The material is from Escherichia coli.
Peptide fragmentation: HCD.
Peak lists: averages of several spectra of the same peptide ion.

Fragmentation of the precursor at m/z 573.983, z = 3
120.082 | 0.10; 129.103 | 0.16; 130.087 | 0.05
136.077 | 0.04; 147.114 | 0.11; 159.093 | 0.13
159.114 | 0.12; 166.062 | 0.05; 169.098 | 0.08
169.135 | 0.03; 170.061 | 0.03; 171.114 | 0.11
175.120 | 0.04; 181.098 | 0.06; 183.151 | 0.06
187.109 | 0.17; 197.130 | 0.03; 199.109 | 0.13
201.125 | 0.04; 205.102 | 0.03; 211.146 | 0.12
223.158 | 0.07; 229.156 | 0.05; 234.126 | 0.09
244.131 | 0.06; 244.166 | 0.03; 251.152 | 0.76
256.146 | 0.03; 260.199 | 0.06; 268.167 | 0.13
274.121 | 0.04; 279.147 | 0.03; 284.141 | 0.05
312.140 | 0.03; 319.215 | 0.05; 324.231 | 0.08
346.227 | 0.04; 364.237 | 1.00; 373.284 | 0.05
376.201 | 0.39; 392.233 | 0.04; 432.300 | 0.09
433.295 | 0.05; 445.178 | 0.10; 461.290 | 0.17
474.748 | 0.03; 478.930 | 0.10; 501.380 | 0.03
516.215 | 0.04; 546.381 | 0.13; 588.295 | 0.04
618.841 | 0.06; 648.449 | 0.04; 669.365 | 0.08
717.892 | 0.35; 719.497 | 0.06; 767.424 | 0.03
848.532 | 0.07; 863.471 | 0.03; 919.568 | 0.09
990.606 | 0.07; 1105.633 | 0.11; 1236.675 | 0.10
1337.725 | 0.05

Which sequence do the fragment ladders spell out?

For precursor m/z 573.983 and charge 3+: neutral mass 1718.927 Da.

Here is the y series, read from the C-terminus and starting from water plus a proton (19.018):
y1 147.114: +128.096 = K
y2 260.199: +113.085 = L/I
y3 373.284: +113.085 = L/I
y4 501.380: +128.096 = K
y5 648.449: +147.069 = F
y7 848.532: +200.083 = maybe A + E; order not shown
y8 919.568: +71.036 = A
y9 990.606: +71.038 = A
y10 1105.633: +115.027 = D
y11 1236.675: +131.042 = M
y12 1337.725: +101.050 = T
Step from the last y ion to MH+: 382.21 = residues left unassigned

The steps fix [382.21 Da]TMDAA[200.083 Da]FKLLK, where a mass stands for residues that they leave open. Read L as L or I.

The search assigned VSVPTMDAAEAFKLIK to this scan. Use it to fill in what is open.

- VSVP: calculated 382.222, observed 382.21
- EA: calculated 200.080, observed 200.083
Total: 1718.928 Da calculated, 1718.927 Da from the precursor.

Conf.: almost certain, 99%
Annotation: 120.082 [Imm-F], 129.103 [y1-H2O], 130.087 [y1-NH3], 147.114 [y1], 159.114 [a2], 169.098 [b2-H2O], 187.109 [b2], 260.199 [y2], 268.167 [b3-H2O], 373.284 [y3], 445.178 [internal-PTMD], 478.930 [y13+++], 501.380 [y4], 516.215 [internal-PTMDA], 618.841 [y11++], 648.449 [y5], 669.365 [y12++], 717.892 [y13++], 767.424 [y14++], 848.532 [y7], 919.568 [y8], 990.606 [y9], 1105.633 [y10], 1236.675 [y11], 1337.725 [y12]